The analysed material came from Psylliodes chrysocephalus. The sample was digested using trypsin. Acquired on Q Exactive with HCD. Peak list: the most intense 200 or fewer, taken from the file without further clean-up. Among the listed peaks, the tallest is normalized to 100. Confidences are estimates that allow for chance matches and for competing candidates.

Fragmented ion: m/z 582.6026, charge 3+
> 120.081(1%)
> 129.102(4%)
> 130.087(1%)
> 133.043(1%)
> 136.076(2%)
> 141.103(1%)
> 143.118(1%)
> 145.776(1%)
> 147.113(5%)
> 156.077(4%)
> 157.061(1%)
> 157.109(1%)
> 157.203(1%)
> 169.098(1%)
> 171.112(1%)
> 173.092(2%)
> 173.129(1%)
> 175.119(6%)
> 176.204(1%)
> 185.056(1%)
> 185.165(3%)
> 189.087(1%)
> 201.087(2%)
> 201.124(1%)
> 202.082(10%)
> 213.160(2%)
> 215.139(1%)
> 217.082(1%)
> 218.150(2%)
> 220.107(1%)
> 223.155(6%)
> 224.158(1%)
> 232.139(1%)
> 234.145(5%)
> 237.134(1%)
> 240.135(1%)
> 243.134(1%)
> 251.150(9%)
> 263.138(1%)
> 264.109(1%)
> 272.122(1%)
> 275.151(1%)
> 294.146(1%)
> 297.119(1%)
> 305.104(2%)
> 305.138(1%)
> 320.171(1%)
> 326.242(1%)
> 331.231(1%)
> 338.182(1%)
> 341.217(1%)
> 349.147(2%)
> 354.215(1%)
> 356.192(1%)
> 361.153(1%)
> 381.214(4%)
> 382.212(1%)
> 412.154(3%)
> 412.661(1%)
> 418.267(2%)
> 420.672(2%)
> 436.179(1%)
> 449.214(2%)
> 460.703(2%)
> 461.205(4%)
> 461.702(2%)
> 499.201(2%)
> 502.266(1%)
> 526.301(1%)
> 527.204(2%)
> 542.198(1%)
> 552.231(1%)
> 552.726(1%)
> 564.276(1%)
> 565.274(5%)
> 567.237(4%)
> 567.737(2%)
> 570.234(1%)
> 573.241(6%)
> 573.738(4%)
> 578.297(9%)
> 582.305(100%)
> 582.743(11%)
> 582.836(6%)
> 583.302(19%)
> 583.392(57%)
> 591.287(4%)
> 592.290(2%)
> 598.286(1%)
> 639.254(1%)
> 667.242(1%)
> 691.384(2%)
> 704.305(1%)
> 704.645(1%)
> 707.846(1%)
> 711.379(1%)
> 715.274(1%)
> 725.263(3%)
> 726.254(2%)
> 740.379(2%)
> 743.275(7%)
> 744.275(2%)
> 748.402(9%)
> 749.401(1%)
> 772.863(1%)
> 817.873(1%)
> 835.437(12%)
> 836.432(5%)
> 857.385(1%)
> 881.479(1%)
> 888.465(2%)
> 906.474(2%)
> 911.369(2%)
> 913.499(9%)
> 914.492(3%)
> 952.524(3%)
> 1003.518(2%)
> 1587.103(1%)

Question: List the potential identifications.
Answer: SNMGHSEPASGLC[Carbamidomethyl]SLAK, probability 0.99

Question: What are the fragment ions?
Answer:
835.437: y8+
202.082: b2+
578.297: y5+
748.402: y7+
743.275: b7+
147.113: y1+
129.102: y1-H2O+
412.154: b8-NH3++
725.263: b7-H2O+
726.254: b7-NH3+
218.150: y2+
1003.518: y10+
744.275: b7+ isotope
906.474: y9+
911.369: b9+
420.672: b8++
527.204: b5+
691.384: y6+
888.465: y9-H2O+
418.267: y4+
130.087: y1-NH3+
185.056: b2-NH3+
331.231: y3+
201.124: y2-NH3+
361.153: internal-LC[Carbamidomethyl]S
772.863: y15++
502.266: y10++
749.401: y7+ isotope
264.109: b5++
133.043: Imm-C(cam)

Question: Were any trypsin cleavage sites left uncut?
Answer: None.

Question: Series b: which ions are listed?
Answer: b2, b5, b7, b8 and b9.